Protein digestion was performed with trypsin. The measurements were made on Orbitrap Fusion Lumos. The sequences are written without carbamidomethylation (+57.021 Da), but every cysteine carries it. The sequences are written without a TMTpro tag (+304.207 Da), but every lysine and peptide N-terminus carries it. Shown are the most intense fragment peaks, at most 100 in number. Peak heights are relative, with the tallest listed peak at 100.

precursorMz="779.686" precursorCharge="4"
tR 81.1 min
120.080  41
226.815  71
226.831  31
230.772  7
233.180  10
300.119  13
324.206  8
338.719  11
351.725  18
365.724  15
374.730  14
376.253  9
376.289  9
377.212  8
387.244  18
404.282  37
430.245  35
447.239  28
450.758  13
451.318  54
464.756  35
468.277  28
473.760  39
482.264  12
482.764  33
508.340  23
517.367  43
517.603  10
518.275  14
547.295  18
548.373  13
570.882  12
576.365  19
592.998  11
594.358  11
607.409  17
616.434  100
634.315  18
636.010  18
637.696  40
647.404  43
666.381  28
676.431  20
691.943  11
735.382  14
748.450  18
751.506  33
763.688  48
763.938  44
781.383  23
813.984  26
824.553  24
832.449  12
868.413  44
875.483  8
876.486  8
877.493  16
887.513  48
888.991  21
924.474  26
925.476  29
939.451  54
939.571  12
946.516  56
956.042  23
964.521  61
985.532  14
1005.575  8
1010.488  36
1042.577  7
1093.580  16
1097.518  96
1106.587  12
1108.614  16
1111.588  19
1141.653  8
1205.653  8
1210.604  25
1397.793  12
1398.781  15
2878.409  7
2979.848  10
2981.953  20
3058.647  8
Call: AM[Oxidation]IEAGAAAVHFEDQ[Deamidated]LASVKK (0.85)
Formula: C120[13C]21H230N28[15N]6O41S
Theoretical neutral mass: 3114.7205 Da
Share of listed intensity explained: 23%
Backbone bonds with an ion: 9 of 20
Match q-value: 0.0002
Neutral mass: 3114.715 Da
Order not shown by the fragments: M2-A7, E13-D14, Q15-L16, A17-K20
Peak assignments:
451.318: y1
570.882: y5^2
691.943: y7^2
813.984: y9^2
887.513: y10^2
956.042: y11^2
637.696: y11^3
1005.575: y12^2
376.253: b1
964.521: b7
1106.587: b9
1205.653: b10
1042.577: b9-CH4SO
1141.653: b10-CH4SO
763.688: p-CH4SO^4
120.080: immonium F
763.938: p-CH4SO^4+i